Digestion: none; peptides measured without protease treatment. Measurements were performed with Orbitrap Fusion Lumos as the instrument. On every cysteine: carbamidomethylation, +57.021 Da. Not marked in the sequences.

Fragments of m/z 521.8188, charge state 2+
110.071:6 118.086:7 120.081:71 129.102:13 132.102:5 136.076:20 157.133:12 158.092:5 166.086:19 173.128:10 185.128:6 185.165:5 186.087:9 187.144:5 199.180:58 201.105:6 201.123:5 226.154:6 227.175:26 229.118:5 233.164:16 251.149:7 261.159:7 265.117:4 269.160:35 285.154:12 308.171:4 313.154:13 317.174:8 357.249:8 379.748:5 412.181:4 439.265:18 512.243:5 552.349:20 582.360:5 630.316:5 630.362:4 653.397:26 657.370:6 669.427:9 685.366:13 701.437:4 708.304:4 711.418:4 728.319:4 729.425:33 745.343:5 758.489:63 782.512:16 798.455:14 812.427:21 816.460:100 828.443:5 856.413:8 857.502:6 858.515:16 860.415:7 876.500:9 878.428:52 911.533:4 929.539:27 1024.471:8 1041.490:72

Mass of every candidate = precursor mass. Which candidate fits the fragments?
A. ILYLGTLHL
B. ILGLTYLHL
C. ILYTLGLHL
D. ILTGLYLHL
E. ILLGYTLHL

Option: C; peptide: ILYTLGLHL. A count of matched b and y ions gives 7 for A, 6 for B, 9 for C, 6 for D and 6 for E.

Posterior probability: 99%
Assignments: 110.071 (imm(H)) | 132.102 (y1) | 136.076 (imm(Y)) | 199.180 (a2) | 227.175 (b2) | 251.149 (y2-H2O) | 269.160 (y2) | 308.171 (internal GLH) | 439.265 (y4) | 552.349 (y5) | 653.397 (y6) | 798.455 (y7-H2O) | 816.460 (y7) | 911.533 (b8) | 929.539 (y8)